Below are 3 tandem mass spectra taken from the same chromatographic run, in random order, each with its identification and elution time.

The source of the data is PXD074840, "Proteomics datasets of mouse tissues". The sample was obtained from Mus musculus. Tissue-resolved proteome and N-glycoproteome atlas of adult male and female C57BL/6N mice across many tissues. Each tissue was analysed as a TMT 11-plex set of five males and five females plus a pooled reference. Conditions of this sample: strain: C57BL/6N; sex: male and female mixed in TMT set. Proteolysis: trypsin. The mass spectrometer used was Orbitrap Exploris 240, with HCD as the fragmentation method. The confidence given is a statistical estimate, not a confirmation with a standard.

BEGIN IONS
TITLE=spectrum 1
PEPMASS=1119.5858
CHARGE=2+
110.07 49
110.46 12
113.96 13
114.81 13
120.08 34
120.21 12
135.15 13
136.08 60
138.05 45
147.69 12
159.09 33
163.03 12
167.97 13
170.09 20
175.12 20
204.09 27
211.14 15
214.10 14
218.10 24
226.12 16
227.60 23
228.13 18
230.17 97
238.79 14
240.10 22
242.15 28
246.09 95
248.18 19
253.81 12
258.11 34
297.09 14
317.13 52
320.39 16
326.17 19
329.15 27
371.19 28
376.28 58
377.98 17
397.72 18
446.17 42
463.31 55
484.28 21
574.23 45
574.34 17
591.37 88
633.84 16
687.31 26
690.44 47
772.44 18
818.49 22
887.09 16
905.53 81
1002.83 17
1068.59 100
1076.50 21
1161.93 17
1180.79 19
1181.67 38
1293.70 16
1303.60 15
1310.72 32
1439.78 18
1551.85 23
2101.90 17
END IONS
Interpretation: NMAEQIIQEIYSQVQSK(tmt), probability 0.99
Matched peaks: 376.28 is y1; 463.31 is y2; 591.37 is y3; 690.44 is y4; 818.49 is y5; 905.53 is y6; 1068.59 is y7; 1181.67 is y8; 1310.72 is y9; 1551.85 is y11; 246.09 is b2; 317.13 is b3; 446.17 is b4; 574.23 is b5; 687.31 is b6; 574.34 is y3-NH3; 1293.70 is y9-NH3; 218.10 is a2; 228.13 is int. QV; 240.10 is int. EQ-H2O; 242.15 is int. QI; 258.11 is int. EQ; 329.15 is int. AEQ; 371.19 is int. EQI; 484.28 is int. EQII; 136.08 is imm Y; 230.17 is tag ion
Elution time: 86.6 minutes

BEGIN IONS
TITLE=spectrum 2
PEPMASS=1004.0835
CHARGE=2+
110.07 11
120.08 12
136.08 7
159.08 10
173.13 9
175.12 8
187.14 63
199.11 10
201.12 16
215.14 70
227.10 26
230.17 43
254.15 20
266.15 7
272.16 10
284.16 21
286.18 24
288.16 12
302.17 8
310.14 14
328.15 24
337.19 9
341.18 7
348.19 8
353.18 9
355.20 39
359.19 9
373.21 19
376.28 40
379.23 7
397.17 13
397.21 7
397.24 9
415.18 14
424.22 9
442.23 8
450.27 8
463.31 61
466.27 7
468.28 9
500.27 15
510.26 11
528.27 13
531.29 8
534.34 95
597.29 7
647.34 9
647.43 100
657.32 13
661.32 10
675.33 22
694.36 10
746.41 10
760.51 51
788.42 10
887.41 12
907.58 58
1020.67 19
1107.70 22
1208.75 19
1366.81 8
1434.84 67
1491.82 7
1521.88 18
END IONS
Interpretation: TLASLSPETSLFIIASK(tmt), probability 0.99
Matched peaks: 376.28 is y1; 463.31 is y2; 534.34 is y3; 647.43 is y4; 760.51 is y5; 907.58 is y6; 1020.67 is y7; 1107.70 is y8; 1208.75 is y9; 1434.84 is y11; 1521.88 is y12; 215.14 is b2; 286.18 is b3; 373.21 is b4; 355.20 is b4-H2O; 468.28 is b5-H2O; 187.14 is a2; 159.08 is int. AS; 173.13 is int. SL-CO; 199.11 is int. PE-CO; 201.12 is int. SL; 227.10 is int. PE; 254.15 is int. LAS-H2O; 272.16 is int. LAS; 284.16 is int. TSL-H2O; 288.16 is int. SLS; 302.17 is int. TSL; 310.14 is int. PET-H2O; 328.15 is int. PET; 348.19 is int. SLF; 359.19 is int. ASLS; 415.18 is int. SPET; 528.27 is int. PETSL; 675.33 is int. PETSLF; 120.08 is imm F; 230.17 is tag ion
Elution time: 73.3 minutes

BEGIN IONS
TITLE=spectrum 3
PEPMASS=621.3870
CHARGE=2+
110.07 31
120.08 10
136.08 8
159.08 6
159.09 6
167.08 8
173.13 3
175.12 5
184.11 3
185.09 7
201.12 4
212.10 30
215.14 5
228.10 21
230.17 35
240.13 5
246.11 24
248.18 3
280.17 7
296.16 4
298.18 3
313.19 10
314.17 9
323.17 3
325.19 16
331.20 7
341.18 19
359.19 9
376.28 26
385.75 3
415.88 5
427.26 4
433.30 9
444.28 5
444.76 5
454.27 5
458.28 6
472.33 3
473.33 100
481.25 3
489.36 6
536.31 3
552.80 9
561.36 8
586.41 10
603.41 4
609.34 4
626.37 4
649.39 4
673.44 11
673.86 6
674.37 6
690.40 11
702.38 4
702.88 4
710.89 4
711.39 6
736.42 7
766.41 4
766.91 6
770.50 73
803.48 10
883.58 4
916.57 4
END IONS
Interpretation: TGSLLPSLPK(tmt), probability 0.99
Matched peaks: 376.28 is y1; 473.33 is y2; 586.41 is y3; 673.44 is y4; 770.50 is y5; 385.75 is y5²⁺; 883.58 is y6; 159.08 is b2; 246.11 is b3; 359.19 is b4; 228.10 is b3-H2O; 341.18 is b4-H2O; 454.27 is b5-H2O; 331.20 is a4; 167.08 is int. PS-H2O; 173.13 is int. SL-CO; 185.09 is int. PS; 201.12 is int. SL; 280.17 is int. LPS-H2O; 298.18 is int. LPS; 230.17 is tag ion
Elution time: 52.6 minutes